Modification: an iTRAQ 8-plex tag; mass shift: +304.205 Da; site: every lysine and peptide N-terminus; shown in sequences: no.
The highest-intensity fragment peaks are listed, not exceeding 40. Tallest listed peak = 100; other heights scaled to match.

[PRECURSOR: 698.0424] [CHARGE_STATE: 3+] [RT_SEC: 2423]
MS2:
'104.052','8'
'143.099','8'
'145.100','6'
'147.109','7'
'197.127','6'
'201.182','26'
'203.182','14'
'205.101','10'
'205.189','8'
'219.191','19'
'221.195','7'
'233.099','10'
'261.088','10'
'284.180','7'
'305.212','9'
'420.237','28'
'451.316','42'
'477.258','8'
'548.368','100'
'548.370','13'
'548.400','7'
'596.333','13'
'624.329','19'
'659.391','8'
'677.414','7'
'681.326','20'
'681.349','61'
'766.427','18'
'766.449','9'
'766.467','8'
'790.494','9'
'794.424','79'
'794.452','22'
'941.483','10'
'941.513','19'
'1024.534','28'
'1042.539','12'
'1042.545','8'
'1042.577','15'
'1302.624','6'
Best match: DGFGLFTMEIEPK (99%)
Modified residues: only the fixed ones
Molecular formula: C82[13C]14H150N20[15N]2O27S
Calculated mass: 2091.1172 Da
Precursor error: -5.6 ppm
Intensity explained: 52%
From protein: Uncharacterized protein (TEU_02995, A0A097QSE8)
Residues: 49-61
Neutral mass: 2091.105 Da
Assigned peaks:
* 104.052 = imm. M
* 261.088 = int ME
* 305.212 = intact tag
* 420.237 = b1
* 451.316 = y1
* 477.258 = b2
* 548.370 = y2
* 596.333 = a3
* 624.329 = b3
* 659.391 = y3-H2O
* 677.414 = y3
* 681.349 = b4
* 790.494 = y4
* 794.424 = b5
* 941.513 = b6
* 1024.534 = b7-H2O
* 1042.545 = b7
* 1302.624 = b9

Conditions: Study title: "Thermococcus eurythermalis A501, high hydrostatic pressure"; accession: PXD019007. Derived from Thermococcus eurythermalis. Conditions of this sample: strain: A501; material: cells; medium: Thermococcales rich medium; genome: CP008887-CP008888. Proteins were cut into peptides with trypsin. Instrument | TripleTOF 5600.